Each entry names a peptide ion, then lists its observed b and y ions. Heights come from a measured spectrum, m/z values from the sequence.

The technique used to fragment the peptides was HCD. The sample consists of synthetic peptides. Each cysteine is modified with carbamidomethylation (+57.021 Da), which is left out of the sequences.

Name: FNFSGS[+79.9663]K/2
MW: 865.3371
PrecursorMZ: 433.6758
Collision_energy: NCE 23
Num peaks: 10
147.113 7 y1+
262.119 100 b2+
303.120 2 y5++
314.111 1 y2+
371.133 5 y3+
409.187 10 b3+
458.165 20 y4+
496.219 2 b4+
605.233 71 y5+
719.276 28 y6+

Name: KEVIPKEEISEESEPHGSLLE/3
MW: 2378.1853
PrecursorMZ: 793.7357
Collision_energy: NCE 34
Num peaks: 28
148.060 64 y1+
258.145 46 b2+
261.145 37 y2+
357.213 41 b3+
412.747 3 b7++
470.297 100 b4+
477.269 17 b8++
518.282 3 y5+
533.811 3 b9++
567.350 10 b5+
641.848 3 b11++
655.341 12 y6+
695.445 5 b6+
752.394 61 y7+
814.407 8 b14++
824.488 5 b7+
881.436 3 y8+
906.929 3 y16++
953.530 8 b8+
955.455 14 y17++
959.973 3 b17++
968.468 14 y9+
1003.489 7 b18++
1060.031 5 b19++
1066.614 5 b9+
1097.511 8 y10+
1226.554 7 y11+
1313.586 14 y12+

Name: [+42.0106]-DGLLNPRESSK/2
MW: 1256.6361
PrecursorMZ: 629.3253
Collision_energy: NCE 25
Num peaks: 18
147.113 7 y1+
215.066 5 b2+
234.145 5 y2+
321.177 8 y3+
328.150 70 b3+
409.212 7 y7++
441.234 26 b4+
450.219 4 y4+
465.754 24 y8++
522.296 6 y9++
550.807 100 y10++
555.277 2 b5+
703.373 46 y6+
817.416 51 y7+
930.500 32 y8+
937.474 5 b8+
1024.506 6 b9+
1111.538 8 b10+

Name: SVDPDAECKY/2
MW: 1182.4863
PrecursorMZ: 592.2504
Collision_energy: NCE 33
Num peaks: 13
182.081 11 y1+
187.108 100 b2+
302.135 48 b3+
310.176 24 y2+
441.687 69 y7++
470.207 53 y3+
499.200 10 y8++
585.251 1 b6+
599.249 14 y4+
670.286 32 y5+
785.313 27 y6+
882.366 91 y7+
997.393 40 y8+

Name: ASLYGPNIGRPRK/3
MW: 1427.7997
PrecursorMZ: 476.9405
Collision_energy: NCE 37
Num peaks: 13
147.113 3 y1+
159.076 12 b2+
363.740 2 y6++
400.267 8 y3+
420.762 1 y7++
469.288 19 y8++
497.799 86 y9++
515.277 85 b10++
579.331 100 y10++
613.389 2 y5+
635.873 22 y11++
679.389 10 y12++
994.590 2 y9+

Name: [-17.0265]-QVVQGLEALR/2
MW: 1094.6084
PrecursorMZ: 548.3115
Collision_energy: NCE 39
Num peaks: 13
175.119 42 y1+
211.108 6 b2+
288.203 12 y2+
301.187 1 y5++
310.176 13 b3+
359.240 35 y3+
438.235 3 b4+
488.283 37 y4+
495.256 10 b5+
601.367 16 y5+
658.388 100 y6+
786.447 34 y7+
885.515 3 y8+

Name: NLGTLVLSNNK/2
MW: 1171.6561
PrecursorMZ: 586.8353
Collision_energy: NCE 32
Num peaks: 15
147.113 4 y1+
228.134 75 b2+
261.156 11 y2+
285.156 14 b3+
375.199 20 y3+
386.203 12 b4+
462.231 59 y4+
499.287 3 b5+
575.315 65 y5+
598.356 3 b6+
674.383 52 y6+
787.467 33 y7+
888.515 18 y8+
945.536 100 y9+
1058.620 1 y10+

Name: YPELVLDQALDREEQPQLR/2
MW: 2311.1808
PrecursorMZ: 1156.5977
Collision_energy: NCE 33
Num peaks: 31
175.119 16 y1+
261.123 4 b2+
288.203 2 y2+
390.166 11 b3+
503.250 10 b4+
513.314 15 y4+
602.318 8 b5+
641.373 22 y5+
677.857 2 y11++
715.403 3 b6+
741.887 100 y12++
770.416 8 y6+
799.400 5 y13++
830.429 9 b7+
855.942 2 y14++
899.458 11 y7+
900.444 3 b15++
905.476 2 y15++
958.488 2 b8+
962.018 18 y16++
1026.540 14 y17++
1029.525 2 b9+
1055.559 28 y8+
1075.066 4 y18++
1170.586 1 y9+
1257.636 9 b11+
1413.737 2 b12+
1482.766 5 y12+
1542.780 3 b13+
1671.822 8 b14+
1799.881 7 b15+

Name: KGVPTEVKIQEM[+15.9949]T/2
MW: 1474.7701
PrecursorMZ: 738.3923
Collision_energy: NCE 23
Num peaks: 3
285.192 100 b3+
678.863 67 b12++
1191.593 67 y10+

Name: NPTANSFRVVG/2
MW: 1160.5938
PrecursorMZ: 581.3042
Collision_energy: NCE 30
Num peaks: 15
175.108 12 y2+
212.103 58 b2+
313.151 15 b3+
384.188 4 b4+
389.714 4 y7++
430.277 13 y4+
444.720 10 b8++
494.254 23 b9++
524.283 87 y10++
543.788 9 b10++
577.346 23 y5+
664.378 64 y6+
778.421 89 y7+
849.458 100 y8+
950.505 54 y9+

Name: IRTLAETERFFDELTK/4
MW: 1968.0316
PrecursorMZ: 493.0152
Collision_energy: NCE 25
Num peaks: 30
147.113 6 y1+
186.124 2 b3++
242.666 6 b4++
248.160 8 y2+
270.192 4 b2+
278.184 8 b5++
303.161 1 y5++
342.706 6 b6++
361.245 6 y3+
371.240 14 b3+
393.229 1 b7++
429.219 9 y10+++
484.324 53 b4+
490.287 11 y4+
493.925 1 b12+++
528.280 7 y8++
535.801 2 b9++
555.361 42 b5+
592.801 22 y9++
605.314 12 y5+
609.336 6 b10++
619.323 9 y15+++
643.325 100 y10++
682.870 2 b11++
684.404 13 b6+
707.846 70 y11++
740.383 5 b12++
743.365 29 y12++
752.383 2 y6+
804.904 2 b13++

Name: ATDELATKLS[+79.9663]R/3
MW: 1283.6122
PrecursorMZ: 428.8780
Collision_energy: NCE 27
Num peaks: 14
173.092 100 b2+
175.119 30 y1+
288.119 6 b3+
342.676 5 y5++
378.194 11 y6++
417.162 8 b4+
434.736 16 y7++
530.246 11 b5+
556.771 22 y9++
583.296 11 y4+
607.295 14 y10++
684.344 22 y5+
755.381 36 y6+
868.465 7 y7+